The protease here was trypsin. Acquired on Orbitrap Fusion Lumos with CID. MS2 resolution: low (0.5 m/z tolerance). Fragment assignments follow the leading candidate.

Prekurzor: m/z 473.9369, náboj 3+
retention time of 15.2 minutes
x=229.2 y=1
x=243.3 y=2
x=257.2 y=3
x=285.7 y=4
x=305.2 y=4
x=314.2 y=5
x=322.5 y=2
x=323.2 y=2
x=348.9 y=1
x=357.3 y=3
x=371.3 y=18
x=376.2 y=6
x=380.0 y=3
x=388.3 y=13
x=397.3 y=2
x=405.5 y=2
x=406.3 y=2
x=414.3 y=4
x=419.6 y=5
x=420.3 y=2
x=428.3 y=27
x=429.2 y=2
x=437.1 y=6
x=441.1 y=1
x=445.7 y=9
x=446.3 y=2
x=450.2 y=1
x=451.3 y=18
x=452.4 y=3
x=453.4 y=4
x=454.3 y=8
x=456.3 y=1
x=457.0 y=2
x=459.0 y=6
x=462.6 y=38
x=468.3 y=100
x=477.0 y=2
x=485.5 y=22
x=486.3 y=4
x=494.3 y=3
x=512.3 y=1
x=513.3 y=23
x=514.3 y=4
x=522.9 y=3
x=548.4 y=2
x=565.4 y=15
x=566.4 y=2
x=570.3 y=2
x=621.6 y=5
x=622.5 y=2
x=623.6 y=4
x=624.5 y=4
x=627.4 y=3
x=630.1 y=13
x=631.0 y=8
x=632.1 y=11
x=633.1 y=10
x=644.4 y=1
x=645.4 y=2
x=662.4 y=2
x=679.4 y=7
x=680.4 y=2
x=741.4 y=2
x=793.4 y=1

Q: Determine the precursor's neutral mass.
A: 1418.789 Da, i.e. (m/z − 1.00728) × 3.

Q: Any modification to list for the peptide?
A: Yes, the peptide has a TMTpro tag on the N-terminus and a TMTpro tag on K8.

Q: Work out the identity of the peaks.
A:
| m/z | ion |
|---|---|
| 314.2 | b4(2+) |
| 371.3 | b5(2+) |
| 376.2 | b1 |
| 428.3 | b6(2+) |
| 451.3 | y1 |
| 452.4 | y1 M+1 |
| 454.3 | y6(2+) |
| 468.3 | prec-H2O(3+) |
| 485.5 | b7(2+) |
| 513.3 | b2 |
| 514.3 | b2 M+1 |
| 522.9 | y7(2+) |
| 548.4 | y2-NH3 |
| 565.4 | y2 |
| 566.4 | y2 M+1 |
| 627.4 | b4 |
| 679.4 | y3 |
| 680.4 | y3 M+1 |
| 741.4 | b5 |

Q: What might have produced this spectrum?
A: (+304.21)-AHGGNNNK(+304.21) (99%)

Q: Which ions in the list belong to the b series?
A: b1, b2, b4, b5, b6 and b7.

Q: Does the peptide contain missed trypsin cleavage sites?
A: The peptide contains none.

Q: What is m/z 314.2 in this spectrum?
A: It is b4(2+) at m/z 314.2: the first 4 residues (AHGG), charge 2+.

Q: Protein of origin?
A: Adiponectin i (C1ql2, A0A9K3Y724), residues 268 to 275; it is shared, with other genes numbering 1.